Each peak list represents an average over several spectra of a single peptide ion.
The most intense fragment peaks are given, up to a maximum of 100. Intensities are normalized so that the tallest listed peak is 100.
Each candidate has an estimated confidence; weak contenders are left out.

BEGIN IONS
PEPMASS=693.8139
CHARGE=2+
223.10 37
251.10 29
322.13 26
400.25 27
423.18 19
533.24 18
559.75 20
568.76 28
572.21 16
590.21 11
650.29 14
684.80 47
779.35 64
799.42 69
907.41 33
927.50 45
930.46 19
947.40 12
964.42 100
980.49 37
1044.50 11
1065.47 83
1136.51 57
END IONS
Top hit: SYATGQSDEMAVK
Est. probability: 0.99
Competing matches: n/a
Formula: C57H91N15O23S | Calculated mass: 1385.6133 Da
Fragment ions: 964.42: y9; 1065.47: y10; 779.35: y7; 1136.51: y11; 684.80: parent-H2O^2; 223.10: a2; 907.41: y8; 251.10: b2; 568.76: y11^2; 322.13: b3; 559.75: y11-H2O^2; 423.18: b4; 533.24: y10^2; 650.29: y12^2; 947.40: y9-NH3

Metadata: The sample under study is from Zea mays. The fragmentation method was CID.